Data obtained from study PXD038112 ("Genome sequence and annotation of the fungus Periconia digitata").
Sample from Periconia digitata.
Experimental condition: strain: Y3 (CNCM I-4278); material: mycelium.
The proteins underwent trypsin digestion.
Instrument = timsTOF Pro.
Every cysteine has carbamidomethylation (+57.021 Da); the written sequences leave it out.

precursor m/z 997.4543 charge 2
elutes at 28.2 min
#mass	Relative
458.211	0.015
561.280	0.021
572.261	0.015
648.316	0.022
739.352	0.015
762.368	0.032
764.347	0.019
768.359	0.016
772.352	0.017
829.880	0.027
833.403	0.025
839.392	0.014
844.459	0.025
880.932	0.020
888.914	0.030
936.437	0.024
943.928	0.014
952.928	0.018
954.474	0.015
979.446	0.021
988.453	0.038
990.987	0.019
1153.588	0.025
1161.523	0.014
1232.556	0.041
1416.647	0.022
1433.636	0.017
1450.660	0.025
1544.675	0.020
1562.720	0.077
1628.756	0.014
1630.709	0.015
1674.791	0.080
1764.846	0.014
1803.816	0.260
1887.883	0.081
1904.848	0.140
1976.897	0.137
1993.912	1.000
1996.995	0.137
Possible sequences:
1. TEVQFGHAGSFANSQLETA | probable, 90%
Calculated mass: 1992.9177 Da
Precursor error: -11.9 ppm
Matched intensity: 72%
Bond coverage: 7 of 18
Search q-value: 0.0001
From protein: ATP citrate synthase (PDIGIT_LOCUS504, A0A9W4XD58)
Protein's organism: Periconia digitata
Measured neutral mass: 1992.894 Da
Termini: one end was not made by the enzyme
Order not shown by the fragments: T1-F11, Q15-L16
What each peak is:
| m/z | ion |
|---|---|
| 1993.912 | p+ |
| 1803.816 | b17+ |
| 1904.848 | b18+ |
| 1887.883 | b18-NH3+ |
| 1674.791 | b16+ |
| 1232.556 | b12+ |
| 988.453 | p-H2O++ |
| 762.368 | y7+ |
| 833.403 | y8+ |
| 648.316 | y6+ |
| 561.280 | y5+ |
| 1544.675 | b15-NH3+ |
| 952.928 | b18++ |
| 1433.636 | b14+ |
| 772.352 | b15-H2O++ |
| 572.261 | b11-H2O++ |
| 1161.523 | b11+ |
| 943.928 | b18-H2O++ |